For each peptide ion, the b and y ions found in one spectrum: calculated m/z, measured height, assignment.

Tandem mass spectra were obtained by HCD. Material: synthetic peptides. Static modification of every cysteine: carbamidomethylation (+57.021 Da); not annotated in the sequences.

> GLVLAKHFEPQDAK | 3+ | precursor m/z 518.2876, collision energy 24
147.113 | 14.6 = y1
171.113 | 34.5 = b2
218.150 | 61.8 = y2
270.181 | 28.1 = b3
279.648 | 4.3 = y5++
383.265 | 5.6 = b4
417.703 | 6.3 = y7++
454.302 | 3.9 = b5
461.235 | 4.7 = y4
486.233 | 16.3 = y8++
498.287 | 29.8 = b9++
550.280 | 10.9 = y9++
558.288 | 27.5 = y5
585.799 | 50.3 = y10++
642.341 | 100.0 = y11++
668.356 | 92.3 = b12++
691.875 | 93.7 = y12++
834.399 | 7.0 = y7
971.458 | 4.3 = y8

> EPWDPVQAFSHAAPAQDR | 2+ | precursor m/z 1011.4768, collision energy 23
175.119 | 9.6 = y1
290.146 | 1.7 = y2
528.209 | 14.5 = b4
586.294 | 38.0 = y5
657.331 | 19.2 = y6
728.369 | 9.4 = y7
747.876 | 100.0 = y14++
805.390 | 12.1 = y15++
852.389 | 6.1 = b7
865.427 | 4.1 = y8
898.429 | 30.0 = y16++
923.426 | 2.1 = b8
946.956 | 42.2 = y17++
952.460 | 9.6 = y9
1070.494 | 2.7 = b9
1099.528 | 7.7 = y10
1170.565 | 8.8 = y11
1294.585 | 3.1 = b11
1298.624 | 10.6 = y12
1365.622 | 7.7 = b12
1436.659 | 10.5 = b13
1494.745 | 15.1 = y14

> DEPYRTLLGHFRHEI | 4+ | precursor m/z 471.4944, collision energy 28
132.102 | 3.2 = y1
245.077 | 8.6 = b2
261.145 | 0.9 = y2
398.203 | 0.4 = y3
419.720 | 2.8 = y6++
448.230 | 3.3 = y7++
460.262 | 2.3 = y11+++
504.772 | 5.2 = y8++
514.616 | 5.2 = y12+++
546.967 | 100.0 = y13+++
554.305 | 0.8 = y4
561.314 | 0.7 = y9++
611.838 | 0.6 = y10++
689.889 | 2.4 = y11++
701.373 | 2.4 = y5
895.453 | 0.8 = y7

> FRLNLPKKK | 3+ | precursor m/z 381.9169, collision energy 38
147.113 | 13.0 = y1
152.592 | 0.3 = b2++
250.681 | 4.3 = y4++
266.156 | 3.0 = b4++
275.208 | 32.6 = y2
304.177 | 32.8 = b2
322.698 | 0.4 = b5++
403.303 | 10.8 = y3
417.261 | 16.3 = b3
499.319 | 0.3 = b8++
500.355 | 17.9 = y4
531.304 | 100.0 = b4
613.440 | 0.6 = y5
644.388 | 6.7 = b5
741.441 | 0.5 = b6
869.536 | 2.1 = b7

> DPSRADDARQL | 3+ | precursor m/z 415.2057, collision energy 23
132.102 | 3.7 = y1
213.087 | 6.3 = b2
228.614 | 2.2 = b4++
244.153 | 0.6 = y4++
260.160 | 0.4 = y2
264.132 | 4.4 = b5++
300.119 | 0.9 = b3
301.666 | 1.3 = y5++
321.646 | 5.8 = b6++
359.180 | 0.3 = y6++
379.159 | 3.3 = b7++
414.678 | 0.6 = b8++
416.262 | 7.6 = y3
456.220 | 1.2 = b4
472.749 | 5.7 = y8++
487.299 | 11.6 = y4
492.728 | 1.7 = b9++
516.265 | 100.0 = y9++
527.257 | 2.2 = b5
556.758 | 7.6 = b10++
564.791 | 27.8 = y10++
602.326 | 8.2 = y5
642.284 | 2.1 = b6
717.353 | 2.0 = y6
757.311 | 1.4 = b7
788.390 | 1.4 = y7

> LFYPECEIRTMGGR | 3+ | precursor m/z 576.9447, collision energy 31
175.119 | 3.0 = y1
261.129 | 1.1 = y5++
261.160 | 22.2 = b2
289.162 | 0.5 = y3
395.721 | 3.6 = y7++
424.223 | 1.2 = b3
460.243 | 0.8 = y8++
521.250 | 1.3 = y5
540.258 | 7.2 = y9++
604.779 | 7.4 = y10++
653.306 | 100.0 = y11++
734.837 | 65.4 = y12++
790.435 | 0.6 = y7
808.371 | 15.3 = y13++

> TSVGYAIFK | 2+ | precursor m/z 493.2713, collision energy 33
147.113 | 16.4 = y1
189.087 | 64.7 = b2
288.155 | 0.9 = b3
294.181 | 74.8 = y2
321.186 | 0.6 = y5++
345.177 | 1.5 = b4
399.231 | 2.5 = y7++
407.265 | 25.1 = y3
478.302 | 21.2 = y4
579.277 | 0.3 = b6
641.366 | 13.9 = y5
692.361 | 0.2 = b7
698.387 | 100.0 = y6
797.456 | 45.4 = y7
884.488 | 14.9 = y8

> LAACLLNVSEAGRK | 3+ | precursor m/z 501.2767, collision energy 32
147.113 | 1.9 = y1
185.128 | 44.8 = b2
216.140 | 1.4 = y4++
256.166 | 5.9 = b3
280.661 | 0.8 = y5++
303.214 | 1.0 = y2
324.177 | 6.3 = y6++
360.235 | 8.4 = y3
373.711 | 3.6 = y7++
416.196 | 12.6 = b4
430.733 | 9.3 = y8++
431.272 | 24.9 = y4
487.275 | 17.1 = y9++
529.280 | 12.3 = b5
543.817 | 22.6 = y10++
560.315 | 24.5 = y5
623.832 | 32.4 = y11++
642.364 | 4.7 = b6
647.347 | 100.0 = y6
659.351 | 51.6 = y12++
694.869 | 35.8 = y13++
746.416 | 31.8 = y7
756.407 | 6.0 = b7
855.476 | 0.6 = b8
860.458 | 68.6 = y8
973.543 | 42.4 = y9
1086.627 | 19.7 = y10
1246.657 | 1.3 = y11

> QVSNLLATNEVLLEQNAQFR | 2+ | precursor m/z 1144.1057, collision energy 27
175.119 | 16.7 = y1
228.134 | 22.7 = b2
315.166 | 27.6 = b3
322.187 | 22.2 = y2
429.209 | 15.3 = b4
450.246 | 19.8 = y3
521.283 | 21.9 = y4
542.293 | 43.9 = b5
635.326 | 30.9 = y5
655.377 | 32.6 = b6
726.414 | 17.6 = b7
763.385 | 55.2 = y6
827.462 | 12.0 = b8
892.427 | 99.3 = y7
1005.511 | 79.7 = y8
1070.548 | 10.3 = b10
1118.595 | 100.0 = y9
1169.616 | 12.8 = b11
1217.664 | 45.1 = y10
1282.700 | 9.1 = b12
1346.706 | 29.6 = y11
1395.784 | 5.2 = b13
1460.749 | 54.3 = y12
1561.797 | 86.6 = y13
1632.834 | 92.2 = y14
1745.918 | 41.4 = y15

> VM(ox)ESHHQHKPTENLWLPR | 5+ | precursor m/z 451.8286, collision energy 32
136.589 | 3.8 = y2++
175.119 | 44.6 = y1
193.132 | 1.5 = y3++
247.111 | 6.1 = b2
272.172 | 100.0 = y2
286.171 | 1.1 = y4++
376.154 | 1.8 = b3
385.256 | 63.0 = y3
433.185 | 0.9 = b7++
486.558 | 1.9 = b12+++
501.714 | 1.1 = b8++
524.572 | 5.7 = b13+++
562.267 | 4.0 = b14+++
565.762 | 3.9 = b9++
571.335 | 29.7 = y4
600.245 | 1.7 = b5
664.812 | 1.3 = b11++
729.333 | 3.9 = b12++
737.304 | 4.2 = b6
786.355 | 14.3 = b13++
842.897 | 5.2 = b14++
865.362 | 1.2 = b7
1002.421 | 2.6 = b8
1130.516 | 1.3 = b9

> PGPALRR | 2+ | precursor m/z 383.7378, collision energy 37
155.081 | 39.0 = b2
175.119 | 100.0 = y1
252.134 | 3.1 = b3
306.701 | 55.1 = y5++
323.171 | 8.4 = b4
331.220 | 2.4 = y2
335.211 | 47.9 = y6++
515.341 | 16.4 = y4
592.357 | 6.3 = b6
612.394 | 9.9 = y5
669.415 | 32.7 = y6

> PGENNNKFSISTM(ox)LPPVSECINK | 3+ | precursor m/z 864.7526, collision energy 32
147.113 | 4.1 = y1
155.081 | 4.7 = b2
261.156 | 8.4 = y2
284.124 | 5.5 = b3
398.167 | 3.3 = b4
473.737 | 11.2 = y8++
512.210 | 4.0 = b5
522.263 | 60.5 = y9++
534.270 | 7.4 = y4
626.253 | 5.8 = b6
663.313 | 3.9 = y5
718.827 | 3.3 = b13++
750.345 | 16.6 = y6
754.348 | 6.1 = b7
775.369 | 3.4 = b14++
849.413 | 4.1 = y7
901.416 | 2.9 = b8
946.466 | 31.4 = y8
988.448 | 5.8 = b9
1043.519 | 100.0 = y9
1101.532 | 7.7 = b10
1156.603 | 6.9 = y10
1188.564 | 3.2 = b11
1289.612 | 2.2 = b12
1549.732 | 4.2 = b14

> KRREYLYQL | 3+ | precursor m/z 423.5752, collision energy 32
132.102 | 40.3 = y1
221.156 | 2.9 = b3++
260.160 | 1.3 = y2
285.677 | 12.6 = b4++
367.209 | 24.3 = b5++
423.751 | 66.8 = b6++
441.304 | 2.8 = b3
505.283 | 100.0 = b7++
569.312 | 41.8 = b8++
570.812 | 2.2 = y8++
699.371 | 1.6 = y5
733.410 | 3.3 = b5
846.494 | 7.0 = b6
1009.558 | 1.7 = b7

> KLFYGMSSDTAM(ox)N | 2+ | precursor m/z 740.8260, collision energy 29
133.061 | 31.1 = y1
242.186 | 7.1 = b2
280.096 | 100.0 = y2
351.133 | 16.8 = y3
389.255 | 18.1 = b3
452.181 | 5.0 = y4
515.239 | 1.1 = b9++
552.318 | 17.7 = b4
565.763 | 17.2 = b10++
567.208 | 3.0 = y5
601.282 | 5.7 = b11++
609.340 | 4.6 = b5
654.240 | 3.5 = y6
674.799 | 3.1 = b12++
740.380 | 67.0 = b6
827.412 | 9.8 = b7
914.444 | 4.6 = b8
929.334 | 3.5 = y9
1029.471 | 17.8 = b9
1092.397 | 4.0 = y10
1130.519 | 19.4 = b10
1201.556 | 48.1 = b11
1348.591 | 4.5 = b12